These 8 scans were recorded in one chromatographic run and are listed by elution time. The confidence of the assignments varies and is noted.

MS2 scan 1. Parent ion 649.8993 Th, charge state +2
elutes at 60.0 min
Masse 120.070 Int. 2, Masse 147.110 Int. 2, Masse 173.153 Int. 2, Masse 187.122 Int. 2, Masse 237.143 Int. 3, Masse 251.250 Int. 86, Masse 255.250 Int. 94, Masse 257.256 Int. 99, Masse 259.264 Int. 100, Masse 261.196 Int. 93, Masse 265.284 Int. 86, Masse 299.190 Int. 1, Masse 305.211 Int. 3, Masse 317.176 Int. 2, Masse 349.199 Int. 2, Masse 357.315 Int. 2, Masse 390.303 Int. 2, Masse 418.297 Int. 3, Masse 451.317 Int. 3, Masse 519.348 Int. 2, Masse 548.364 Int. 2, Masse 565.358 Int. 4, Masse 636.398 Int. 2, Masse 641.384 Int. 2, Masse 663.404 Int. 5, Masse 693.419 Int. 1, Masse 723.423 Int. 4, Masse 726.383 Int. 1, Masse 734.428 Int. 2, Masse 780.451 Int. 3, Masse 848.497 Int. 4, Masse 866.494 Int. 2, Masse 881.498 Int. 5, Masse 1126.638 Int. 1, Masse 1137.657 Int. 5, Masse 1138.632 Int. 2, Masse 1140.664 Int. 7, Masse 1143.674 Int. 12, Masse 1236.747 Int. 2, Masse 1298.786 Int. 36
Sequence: (+304.21)-LTGSANK(+304.21) - 0.90
Theoretical neutral mass: 1297.7851 Da
Explained intensity: 11%
Order not fixed by the main ion series: none
Identified fragments: 305.21 (tag ion), 390.30 (a1), 418.30 (b1), 451.32 (y1), 519.35 (b2), 548.36 (a3), 565.36 (y2), 636.40 (y3), 641.38 (precursor-NH3^2+), 663.40 (b4), 723.42 (y4), 734.43 (b5), 780.45 (y5), 881.50 (y6), 1298.79 (precursor)

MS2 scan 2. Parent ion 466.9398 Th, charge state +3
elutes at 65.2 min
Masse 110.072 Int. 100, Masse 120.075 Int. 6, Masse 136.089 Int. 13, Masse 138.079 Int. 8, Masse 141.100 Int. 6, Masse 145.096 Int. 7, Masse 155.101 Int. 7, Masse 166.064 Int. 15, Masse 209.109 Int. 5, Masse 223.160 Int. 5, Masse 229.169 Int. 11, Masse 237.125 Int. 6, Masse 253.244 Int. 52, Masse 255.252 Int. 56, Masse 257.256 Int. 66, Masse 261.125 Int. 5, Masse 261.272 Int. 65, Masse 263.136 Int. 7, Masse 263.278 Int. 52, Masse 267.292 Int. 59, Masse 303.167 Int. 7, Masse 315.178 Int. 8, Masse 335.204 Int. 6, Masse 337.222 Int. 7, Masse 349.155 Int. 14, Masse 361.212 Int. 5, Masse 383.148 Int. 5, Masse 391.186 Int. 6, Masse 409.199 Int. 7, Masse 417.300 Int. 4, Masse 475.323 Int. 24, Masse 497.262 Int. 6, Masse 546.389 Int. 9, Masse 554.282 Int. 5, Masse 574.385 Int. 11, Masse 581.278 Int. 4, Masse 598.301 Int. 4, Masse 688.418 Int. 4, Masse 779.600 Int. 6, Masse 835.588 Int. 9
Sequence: (+304.21)-IGVNLTAHNR - 0.95
Theoretical neutral mass: 1397.8064 Da
Explained intensity: 24%
Order not fixed by the main ion series: I1-G2, A7-R10
Identified fragments: 110.07 (Imm-H), 409.20 (y3-NH3), 475.32 (b2), 497.26 (y4), 546.39 (a3), 574.39 (b3), 581.28 (y5-NH3), 598.30 (y5), 688.42 (b4)

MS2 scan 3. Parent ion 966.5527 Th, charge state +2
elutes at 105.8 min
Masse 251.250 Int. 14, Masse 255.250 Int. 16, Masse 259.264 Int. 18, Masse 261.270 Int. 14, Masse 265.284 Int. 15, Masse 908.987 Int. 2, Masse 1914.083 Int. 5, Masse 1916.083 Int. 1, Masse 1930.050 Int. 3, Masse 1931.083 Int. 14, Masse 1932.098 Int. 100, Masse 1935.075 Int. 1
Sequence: (+304.21)-SGNTGIATTFINK(+304.21) - 0.60
Identified fragments: 1932.10 (precursor)

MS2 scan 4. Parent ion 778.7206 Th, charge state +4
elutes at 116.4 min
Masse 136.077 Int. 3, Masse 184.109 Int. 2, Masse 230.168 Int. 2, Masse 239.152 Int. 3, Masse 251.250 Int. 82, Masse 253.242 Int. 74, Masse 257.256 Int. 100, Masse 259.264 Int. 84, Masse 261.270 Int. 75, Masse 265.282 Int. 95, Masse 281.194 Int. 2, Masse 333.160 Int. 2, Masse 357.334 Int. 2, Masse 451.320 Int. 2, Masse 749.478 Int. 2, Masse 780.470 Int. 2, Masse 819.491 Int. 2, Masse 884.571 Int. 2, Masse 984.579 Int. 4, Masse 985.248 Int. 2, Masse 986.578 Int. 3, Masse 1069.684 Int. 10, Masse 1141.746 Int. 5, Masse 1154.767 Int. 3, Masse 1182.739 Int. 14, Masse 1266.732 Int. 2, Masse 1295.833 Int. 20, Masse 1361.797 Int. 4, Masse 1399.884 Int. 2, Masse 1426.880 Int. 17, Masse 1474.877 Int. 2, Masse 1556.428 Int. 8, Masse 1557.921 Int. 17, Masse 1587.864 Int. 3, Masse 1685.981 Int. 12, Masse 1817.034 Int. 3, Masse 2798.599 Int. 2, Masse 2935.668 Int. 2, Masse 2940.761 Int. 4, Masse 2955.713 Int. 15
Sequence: (+304.21)-FK(+304.21)GQILMPNIGYGSNK(+304.21)K(+304.21) - 0.90
Theoretical neutral mass: 3110.8421 Da
Explained intensity: 14%
Order not fixed by the main ion series: F1-K2, G3-Q4, P8-N9, G11-K16
Identified fragments: 136.08 (Imm-Y), 451.32 (y1), 819.49 (b9^2+), 884.57 (b2), 1069.68 (b4), 1182.74 (b5), 1295.83 (b6), 1361.80 (y7), 1426.88 (b7), 1474.88 (y8), 1556.43 (precursor^2+), 1685.98 (y10), 1817.03 (y11)

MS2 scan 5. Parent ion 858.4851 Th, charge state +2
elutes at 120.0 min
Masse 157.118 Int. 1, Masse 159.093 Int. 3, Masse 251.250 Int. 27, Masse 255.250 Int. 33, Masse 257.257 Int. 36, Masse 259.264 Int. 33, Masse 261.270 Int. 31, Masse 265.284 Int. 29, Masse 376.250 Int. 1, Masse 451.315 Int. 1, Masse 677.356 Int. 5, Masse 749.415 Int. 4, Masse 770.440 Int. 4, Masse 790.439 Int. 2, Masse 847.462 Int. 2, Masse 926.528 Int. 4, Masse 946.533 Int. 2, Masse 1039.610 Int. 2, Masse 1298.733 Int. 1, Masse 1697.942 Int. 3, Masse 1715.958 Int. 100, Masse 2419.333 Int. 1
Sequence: (+304.21)-AWDIGVSTMK(+304.21) - 0.90
Theoretical neutral mass: 1714.9573 Da
Explained intensity: 39%
Order not fixed by the main ion series: W2-D3, S7-M9
Identified fragments: 159.09 (Imm-W), 376.25 (b1), 451.32 (y1), 677.36 (b3), 770.44 (y4), 790.44 (b4), 847.46 (b5), 926.53 (y6), 946.53 (b6), 1039.61 (y7), 1715.96 (precursor)

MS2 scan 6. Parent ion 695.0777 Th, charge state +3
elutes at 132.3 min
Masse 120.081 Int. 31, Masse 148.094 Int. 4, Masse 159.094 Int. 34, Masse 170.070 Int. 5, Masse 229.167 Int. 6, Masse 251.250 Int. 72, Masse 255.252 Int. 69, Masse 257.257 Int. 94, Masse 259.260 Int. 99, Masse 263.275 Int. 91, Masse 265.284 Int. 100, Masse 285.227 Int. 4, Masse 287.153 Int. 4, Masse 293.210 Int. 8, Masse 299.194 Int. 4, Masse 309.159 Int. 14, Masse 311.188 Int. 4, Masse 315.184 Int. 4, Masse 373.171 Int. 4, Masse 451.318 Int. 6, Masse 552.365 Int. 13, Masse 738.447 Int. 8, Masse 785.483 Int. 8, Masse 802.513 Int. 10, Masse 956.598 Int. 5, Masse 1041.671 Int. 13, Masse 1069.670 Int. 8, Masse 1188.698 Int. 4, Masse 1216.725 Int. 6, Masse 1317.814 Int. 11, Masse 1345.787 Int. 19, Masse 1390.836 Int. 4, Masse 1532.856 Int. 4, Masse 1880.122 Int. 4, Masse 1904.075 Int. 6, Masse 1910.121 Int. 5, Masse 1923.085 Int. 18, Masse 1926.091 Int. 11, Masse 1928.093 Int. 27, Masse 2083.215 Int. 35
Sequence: (+304.21)-IRVEPGLFEWTK(+304.21) - 0.99
Theoretical neutral mass: 2082.2123 Da
Explained intensity: 22%
Order not fixed by the main ion series: I1-E4, P5-G6
Identified fragments: 120.08 (Imm-F), 159.09 (Imm-W), 451.32 (y1), 552.37 (y2), 738.45 (y3), 785.48 (b4-NH3), 802.51 (b4), 956.60 (b6), 1041.67 (a7), 1069.67 (b7), 1216.73 (b8), 1345.79 (b9), 2083.22 (precursor)

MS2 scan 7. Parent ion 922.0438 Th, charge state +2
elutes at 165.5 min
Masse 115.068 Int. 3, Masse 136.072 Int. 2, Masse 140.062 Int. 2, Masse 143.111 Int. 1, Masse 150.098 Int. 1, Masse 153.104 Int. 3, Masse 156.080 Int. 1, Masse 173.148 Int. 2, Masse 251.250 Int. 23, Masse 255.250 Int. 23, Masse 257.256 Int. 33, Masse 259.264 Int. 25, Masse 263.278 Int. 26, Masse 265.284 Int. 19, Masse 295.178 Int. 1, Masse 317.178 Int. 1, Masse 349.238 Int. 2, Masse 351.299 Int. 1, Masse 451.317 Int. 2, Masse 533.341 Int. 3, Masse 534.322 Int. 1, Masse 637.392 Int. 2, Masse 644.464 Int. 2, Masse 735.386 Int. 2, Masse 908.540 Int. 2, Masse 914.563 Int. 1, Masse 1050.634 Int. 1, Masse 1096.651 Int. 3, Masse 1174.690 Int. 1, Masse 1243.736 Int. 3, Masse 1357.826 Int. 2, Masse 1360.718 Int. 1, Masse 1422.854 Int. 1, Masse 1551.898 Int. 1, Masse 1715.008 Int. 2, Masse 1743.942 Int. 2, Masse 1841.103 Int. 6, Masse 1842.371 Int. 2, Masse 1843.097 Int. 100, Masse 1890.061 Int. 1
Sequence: (+304.21)-IDVVGFSALWK(+304.21) - 0.90
Theoretical neutral mass: 1842.0901 Da
Explained intensity: 34%
From protein: Peflin (Pef1, A0A9J7FEH8)
Order not fixed by the main ion series: I1-F6, S7-L9
Identified fragments: 451.32 (y1), 637.39 (y2), 908.54 (y5), 1843.10 (precursor)

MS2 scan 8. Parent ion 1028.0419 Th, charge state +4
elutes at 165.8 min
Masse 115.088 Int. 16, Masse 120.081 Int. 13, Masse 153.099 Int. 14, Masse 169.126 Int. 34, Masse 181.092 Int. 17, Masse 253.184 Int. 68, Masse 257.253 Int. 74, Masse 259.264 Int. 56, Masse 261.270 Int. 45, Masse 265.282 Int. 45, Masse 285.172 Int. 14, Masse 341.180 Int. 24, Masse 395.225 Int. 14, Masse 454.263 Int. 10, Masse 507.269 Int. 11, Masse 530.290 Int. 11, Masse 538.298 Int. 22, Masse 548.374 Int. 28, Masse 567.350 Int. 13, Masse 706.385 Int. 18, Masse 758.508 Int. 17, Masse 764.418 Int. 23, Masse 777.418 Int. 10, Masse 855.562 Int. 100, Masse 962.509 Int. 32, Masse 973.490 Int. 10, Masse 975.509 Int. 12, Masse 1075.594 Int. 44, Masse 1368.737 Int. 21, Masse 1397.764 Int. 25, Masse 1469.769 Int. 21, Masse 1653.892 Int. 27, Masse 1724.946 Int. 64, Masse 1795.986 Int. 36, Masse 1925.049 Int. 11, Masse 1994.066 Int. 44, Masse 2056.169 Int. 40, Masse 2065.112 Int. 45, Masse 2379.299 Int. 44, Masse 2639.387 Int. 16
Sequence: (+304.21)-AMQAAGQIPATALLPTM(+15.99)TPDGLAVTPTPVPVVGSQMTR - 0.55; alternatively (+304.21)-AMQAAGQIPATALLPTMTPDGLAVTPTPVPVVGSQM(+15.99)TR - 0.05
Identified fragments, taking the likeliest candidate: 706.39 (b4), 777.42 (b5), 962.51 (b7), 1075.59 (b8), 1368.74 (y13), 1397.76 (b12-H2O), 1469.77 (y14), 1925.05 (y19)

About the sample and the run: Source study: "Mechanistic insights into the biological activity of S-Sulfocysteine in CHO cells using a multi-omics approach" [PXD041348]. Sample origin: Cricetulus griseus. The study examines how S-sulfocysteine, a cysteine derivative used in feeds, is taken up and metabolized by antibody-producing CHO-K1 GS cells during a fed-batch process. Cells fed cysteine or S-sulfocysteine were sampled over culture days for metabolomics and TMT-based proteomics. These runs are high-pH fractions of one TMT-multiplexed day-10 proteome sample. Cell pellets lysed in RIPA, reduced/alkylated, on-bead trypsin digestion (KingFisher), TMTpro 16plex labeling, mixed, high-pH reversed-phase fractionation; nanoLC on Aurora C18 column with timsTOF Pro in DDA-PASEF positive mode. Cleaved with trypsin. Instrument used: timsTOF Pro.